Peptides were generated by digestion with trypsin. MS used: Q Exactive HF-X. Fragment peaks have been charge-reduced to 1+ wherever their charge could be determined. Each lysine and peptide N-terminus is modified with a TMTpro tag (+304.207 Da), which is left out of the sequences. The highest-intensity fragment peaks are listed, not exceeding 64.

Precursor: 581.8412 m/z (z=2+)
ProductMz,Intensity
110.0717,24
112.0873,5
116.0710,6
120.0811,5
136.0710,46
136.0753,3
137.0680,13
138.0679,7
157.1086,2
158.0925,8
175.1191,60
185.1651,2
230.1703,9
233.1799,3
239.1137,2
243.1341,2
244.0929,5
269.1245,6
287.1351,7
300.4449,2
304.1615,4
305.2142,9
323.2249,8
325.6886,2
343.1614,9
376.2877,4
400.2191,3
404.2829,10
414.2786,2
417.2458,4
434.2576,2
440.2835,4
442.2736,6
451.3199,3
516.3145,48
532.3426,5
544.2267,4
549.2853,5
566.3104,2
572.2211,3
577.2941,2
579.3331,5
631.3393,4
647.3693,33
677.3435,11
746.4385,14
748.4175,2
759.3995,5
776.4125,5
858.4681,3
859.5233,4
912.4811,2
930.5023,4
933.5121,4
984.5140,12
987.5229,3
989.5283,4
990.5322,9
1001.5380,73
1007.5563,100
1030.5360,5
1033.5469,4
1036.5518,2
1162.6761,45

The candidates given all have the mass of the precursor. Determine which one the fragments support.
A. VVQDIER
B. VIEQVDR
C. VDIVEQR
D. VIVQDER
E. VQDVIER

Chosen: E (VQDVIER). Ion matches (b and y): 7 for A, 3 for B, 3 for C, 5 for D and 11 for E.

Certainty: secure, 99%
Ions assigned: {"imm. R-NH3": 112.09, "y1-H2O": 157.11, "y1-NH3": 158.09, "y1": 175.12, "y2-NH3": 287.14, "y2": 304.16, "cleaved tag": 305.21, "internal-QDV": 343.16, "a1": 376.29, "y3-NH3": 400.22, "b1": 404.28, "y3": 417.25, "y4": 516.31, "b2": 532.34, "y5": 631.34, "b3": 647.37, "b4": 746.44, "y6": 759.40, "b5": 859.52, "p": 1162.68}